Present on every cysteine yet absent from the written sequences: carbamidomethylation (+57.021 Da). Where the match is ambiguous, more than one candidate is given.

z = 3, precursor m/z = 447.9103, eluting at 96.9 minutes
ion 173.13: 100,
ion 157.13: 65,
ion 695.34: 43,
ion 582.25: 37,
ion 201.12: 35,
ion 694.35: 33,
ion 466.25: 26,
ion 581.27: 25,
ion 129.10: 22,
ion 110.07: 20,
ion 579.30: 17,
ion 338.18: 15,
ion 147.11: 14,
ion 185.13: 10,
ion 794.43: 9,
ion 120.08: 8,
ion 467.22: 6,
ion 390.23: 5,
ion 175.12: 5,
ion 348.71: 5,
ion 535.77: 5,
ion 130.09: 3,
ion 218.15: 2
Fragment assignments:
m/z 147.11: y1+ +K
m/z 218.15: y2+ +A
m/z 390.23: y4+ +TA
m/z 794.43: y8+
m/z 466.25: y9++ +H
m/z 579.30: y11++ +PE
m/z 185.13: b2+ +AL
m/z 129.10: y1-H2O+
m/z 130.09: y1-NH3+
m/z 201.12: y2-NH3+
m/z 157.13: a2+
m/z 110.07: imm. H
m/z 120.08: imm. F
Proposed peptides:
#1 ALPEHGFTVTAAK	secure, 99%
PTMs: none; Calculated mass: 1340.7089 Da; Error: +0.2 ppm; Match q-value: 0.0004; Protein match: Probable transcriptional regulatory protein PP_2550 (PP_2550, Q88JU7); Position in protein: 181-193; Taxon: Pseudomonas putida; Neutral mass: 1340.709 Da; Residues the ladder does not order: A1-L2, P3-E4, G6-V9, T10-A11

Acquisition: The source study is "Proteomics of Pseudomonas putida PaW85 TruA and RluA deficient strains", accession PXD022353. Organism: Pseudomonas putida KT2440. Conditions of this sample: strain: PaW85 (KT2440 isogenic); material: whole cells; genotype: wild type; medium: M9 glucose + casamino acids; time: mid-log phase. Enzymatic digestion was performed using trypsin. The instrument used was LTQ Orbitrap XL.